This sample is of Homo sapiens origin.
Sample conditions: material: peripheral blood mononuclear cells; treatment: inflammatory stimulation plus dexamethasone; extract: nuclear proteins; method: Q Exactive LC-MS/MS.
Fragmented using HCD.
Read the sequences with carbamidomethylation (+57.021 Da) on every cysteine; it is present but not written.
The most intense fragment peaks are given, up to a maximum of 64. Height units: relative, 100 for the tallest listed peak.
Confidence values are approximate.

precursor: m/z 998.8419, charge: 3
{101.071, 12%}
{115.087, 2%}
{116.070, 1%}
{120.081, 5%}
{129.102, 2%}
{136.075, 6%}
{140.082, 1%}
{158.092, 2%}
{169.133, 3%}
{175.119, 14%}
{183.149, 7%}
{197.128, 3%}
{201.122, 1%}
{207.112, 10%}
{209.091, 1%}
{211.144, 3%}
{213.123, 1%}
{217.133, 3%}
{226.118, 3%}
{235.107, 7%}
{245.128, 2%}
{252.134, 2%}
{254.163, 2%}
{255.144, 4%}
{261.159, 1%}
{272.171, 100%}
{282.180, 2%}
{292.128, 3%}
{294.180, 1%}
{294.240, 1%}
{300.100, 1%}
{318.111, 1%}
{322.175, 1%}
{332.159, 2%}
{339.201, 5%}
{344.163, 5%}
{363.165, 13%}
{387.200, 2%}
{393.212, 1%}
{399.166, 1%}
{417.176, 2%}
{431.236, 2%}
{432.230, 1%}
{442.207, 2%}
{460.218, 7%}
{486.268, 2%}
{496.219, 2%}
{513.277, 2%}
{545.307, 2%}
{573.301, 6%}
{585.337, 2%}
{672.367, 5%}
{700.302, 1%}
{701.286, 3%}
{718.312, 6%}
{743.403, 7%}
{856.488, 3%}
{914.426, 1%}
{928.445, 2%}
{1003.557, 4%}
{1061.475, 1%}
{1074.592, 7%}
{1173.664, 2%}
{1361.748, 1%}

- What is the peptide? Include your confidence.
  AYQPIPFSQSGNPVM(+15.99)STVAFLASVVDPR - 0.99

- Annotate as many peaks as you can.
  175.119 (y1), 272.171 (y2), 387.200 (y3), 486.268 (y4), 585.337 (y5), 672.367 (y6), 743.403 (y7), 856.488 (y8), 1003.557 (y9), 1074.592 (y10), 1173.664 (y11), 1361.748 (y13), 235.107 (b2), 363.165 (b3), 460.218 (b4), 573.301 (b5), 158.092 (y1-NH3), 254.163 (y2-H2O), 255.144 (y2-NH3), 442.207 (b4-H2O), 207.112 (a2), 545.307 (a5), 169.133 (int. PV-CO), 183.149 (int. PI-CO), 197.128 (int. PV), 201.122 (int. TV), 211.144 (int. PI), 217.133 (int. PF-CO), 226.118 (int. QP), 245.128 (int. PF), 261.159 (int. FL), 292.128 (int. YQ), 332.159 (int. PFS), 339.201 (int. QPI), 344.163 (int. PVM(+15.99)), 101.071 (imm(Q)), 120.081 (imm(F)), 136.075 (imm(Y))

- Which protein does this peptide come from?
  SWI/SNF complex subunit SMARCC2 (SMARCC2, Q8TAQ2), residues 660 to 687.

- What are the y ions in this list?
  y1, y2, y3, y4, y5, y6, y7, y8, y9, y10, y11 and y13.